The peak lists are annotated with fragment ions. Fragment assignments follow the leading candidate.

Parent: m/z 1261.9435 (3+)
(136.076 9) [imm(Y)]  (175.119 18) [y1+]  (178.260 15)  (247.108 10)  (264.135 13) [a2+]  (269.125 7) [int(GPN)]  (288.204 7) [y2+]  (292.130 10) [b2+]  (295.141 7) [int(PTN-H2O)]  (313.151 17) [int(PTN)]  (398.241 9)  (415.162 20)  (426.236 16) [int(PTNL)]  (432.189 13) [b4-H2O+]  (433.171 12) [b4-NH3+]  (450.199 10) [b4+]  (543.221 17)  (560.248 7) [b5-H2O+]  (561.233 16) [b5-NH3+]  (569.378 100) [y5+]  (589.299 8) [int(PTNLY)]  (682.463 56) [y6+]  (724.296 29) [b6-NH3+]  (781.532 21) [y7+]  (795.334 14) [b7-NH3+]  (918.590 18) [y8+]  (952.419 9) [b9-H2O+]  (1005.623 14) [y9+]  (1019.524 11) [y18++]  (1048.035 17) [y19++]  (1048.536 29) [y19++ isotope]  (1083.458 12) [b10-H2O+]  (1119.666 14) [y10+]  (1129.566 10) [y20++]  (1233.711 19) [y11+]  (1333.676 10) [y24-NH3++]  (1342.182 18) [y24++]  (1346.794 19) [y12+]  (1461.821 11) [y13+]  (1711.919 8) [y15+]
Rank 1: QYGTQYASAMPTNLYGPNDSYDLNNSHVLPALIR
Reliability: 0.99
Lower-ranked matches: nothing close
Modifications: none | Calculated mass: 3782.7999 Da | Precursor error: +2.3 ppm | Explained intensity: 90% | Cleavages seen: 18 of 33 | Source protein: GDP-L-fucose synthase (nolK, Q2KC59) | Location: 154-187 | Observed mass: 3782.809 Da | Residues whose order the peaks leave open: Q1-Y2, G3-T4, Q5-M10, P11-L14, P17-D19, S20-Y21, P30-L32

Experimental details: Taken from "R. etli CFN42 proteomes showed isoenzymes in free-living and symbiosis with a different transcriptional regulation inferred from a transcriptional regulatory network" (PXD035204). Source organism: Rhizobium etli CFN 42. Recorded for this sample: strain: CFN42; material: free-living cells; setting: free-living culture; time: 6 h growth; medium: minimal medium with ammonium chloride and succinate. Protein cleavage by trypsin. MS instrument: LTQ | fragmentation: HCD.